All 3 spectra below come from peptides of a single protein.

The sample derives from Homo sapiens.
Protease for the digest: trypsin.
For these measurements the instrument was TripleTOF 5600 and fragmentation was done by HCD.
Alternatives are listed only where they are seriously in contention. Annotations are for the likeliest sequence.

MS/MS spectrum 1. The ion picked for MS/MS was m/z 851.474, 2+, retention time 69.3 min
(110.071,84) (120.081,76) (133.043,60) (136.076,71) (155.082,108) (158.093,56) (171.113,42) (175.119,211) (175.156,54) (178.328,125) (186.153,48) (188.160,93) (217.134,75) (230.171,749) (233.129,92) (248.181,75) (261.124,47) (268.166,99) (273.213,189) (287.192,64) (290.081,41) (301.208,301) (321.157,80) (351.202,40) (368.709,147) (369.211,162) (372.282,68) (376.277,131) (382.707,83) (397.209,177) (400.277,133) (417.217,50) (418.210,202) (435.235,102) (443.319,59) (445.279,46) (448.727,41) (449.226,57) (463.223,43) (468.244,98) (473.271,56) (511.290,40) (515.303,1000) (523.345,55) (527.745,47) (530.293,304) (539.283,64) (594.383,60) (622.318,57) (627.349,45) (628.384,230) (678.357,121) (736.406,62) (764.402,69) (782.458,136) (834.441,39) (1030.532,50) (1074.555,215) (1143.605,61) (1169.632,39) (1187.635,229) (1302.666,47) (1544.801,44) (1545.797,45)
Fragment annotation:
515.303,b3
230.171,tag ion
301.208,b1
628.384,b4
1187.635,y11
1074.555,y10
175.119,y1
418.210,y3-NH3
273.213,a1
397.209,internal PGLE
782.458,b6
400.277,b2
678.357,y6
155.082,internal PG
435.235,y3
268.166,internal IPG
468.244,internal PGLEA
233.129,internal PY-CO
321.157,y2-NH3
136.076,Imm-Y
372.282,a2
539.283,internal PGLEAA
158.093,y1-NH3
1302.666,y12
261.124,internal PY
171.113,internal GL
1169.632,y11-H2O
Call: (+229.16)-AVDIPGLEAATPYR
Estimated confidence: almost certain, 99%
Probably mixed in: (+229.16)-GWGPHC(+57.02)EIC(+57.02)PFQGTVAFK(+229.16) (3+, m/z 850.43): y1 376.277, b2 473.271, y2 523.345, b3 530.293, y3 594.383, b4 627.349, b5 764.402

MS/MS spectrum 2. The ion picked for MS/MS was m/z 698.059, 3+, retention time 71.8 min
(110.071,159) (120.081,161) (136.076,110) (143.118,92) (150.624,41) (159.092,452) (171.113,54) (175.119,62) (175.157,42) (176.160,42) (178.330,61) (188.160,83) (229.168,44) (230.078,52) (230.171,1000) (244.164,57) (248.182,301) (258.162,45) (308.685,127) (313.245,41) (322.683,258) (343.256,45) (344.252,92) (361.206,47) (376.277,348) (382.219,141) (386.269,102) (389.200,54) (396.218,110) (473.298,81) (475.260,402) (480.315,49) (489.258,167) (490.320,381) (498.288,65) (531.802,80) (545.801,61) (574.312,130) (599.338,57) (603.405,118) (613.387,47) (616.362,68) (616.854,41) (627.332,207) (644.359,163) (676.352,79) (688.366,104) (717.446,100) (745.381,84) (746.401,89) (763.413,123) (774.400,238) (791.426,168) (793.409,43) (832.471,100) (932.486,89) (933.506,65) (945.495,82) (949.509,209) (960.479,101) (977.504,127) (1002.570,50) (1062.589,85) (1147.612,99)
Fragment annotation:
230.171,tag ion
159.092,Imm-W
490.320,y2
376.277,y1
322.683,b3^2
774.400,b4-NH3
949.509,a5
627.332,b3-NH3
791.426,b4
489.258,b5^2
644.359,b3
120.081,Imm-F
574.312,b7^2
977.504,b5
603.405,y3
396.218,b4^2
688.366,b9^2
386.269,b1
960.479,b5-NH3
832.471,y5
717.446,y4
1147.612,b7
143.118,internal LG-CO
745.381,b10^2
473.298,y2-NH3
616.362,a3
498.288,b2-NH3
545.801,b6^2
171.113,internal LG
230.078,internal DN
1002.570,y7
258.162,b2^2
793.409,b11-NH3^2
Call: (+229.16)-REEFWLGLDNLNK(+229.16)
Estimated confidence: almost certain, 99%

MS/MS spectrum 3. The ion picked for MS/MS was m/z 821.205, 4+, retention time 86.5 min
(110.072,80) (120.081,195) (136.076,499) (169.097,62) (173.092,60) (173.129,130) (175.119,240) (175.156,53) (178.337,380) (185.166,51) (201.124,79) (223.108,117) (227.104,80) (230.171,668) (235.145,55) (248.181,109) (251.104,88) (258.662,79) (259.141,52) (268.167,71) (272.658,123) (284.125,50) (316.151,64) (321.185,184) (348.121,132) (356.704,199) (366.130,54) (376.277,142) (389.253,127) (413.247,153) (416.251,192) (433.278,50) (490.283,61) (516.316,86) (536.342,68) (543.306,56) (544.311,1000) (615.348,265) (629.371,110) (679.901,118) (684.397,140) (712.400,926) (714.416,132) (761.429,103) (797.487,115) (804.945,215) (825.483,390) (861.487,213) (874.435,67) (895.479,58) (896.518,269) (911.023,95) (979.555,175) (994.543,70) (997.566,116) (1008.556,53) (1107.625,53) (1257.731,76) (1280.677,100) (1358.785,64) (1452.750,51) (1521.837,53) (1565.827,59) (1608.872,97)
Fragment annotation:
544.311,b2
712.400,b4
230.171,tag ion
136.076,Imm-Y
825.483,b5
896.518,b6
615.348,y5
175.119,y1
804.945,y12^2
861.487,y13^2
416.251,b1
979.555,b7-H2O
348.121,internal DSY-H2O
714.416,y6
173.129,internal TV-CO
389.253,y3
679.901,y10^2
223.108,internal SY-CO
997.566,b7
797.487,a5
629.371,y9^2
761.429,y11^2
1280.677,b10-H2O
1608.872,y12
911.023,y14^2
251.104,internal SY
516.316,a2
227.104,internal PE
201.124,internal TV
1257.731,y9
536.342,y7^2
316.151,internal TVD
1358.785,y10
169.097,internal PA
173.092,internal AT
366.130,internal DSY
1521.837,y11
259.141,y2-NH3
Call: (+229.16)-WQPAIATVDSYVISYTGEK(+229.16)VPEITR
Estimated confidence: almost certain, 99%

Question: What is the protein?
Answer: Tenascin (TNC, P24821).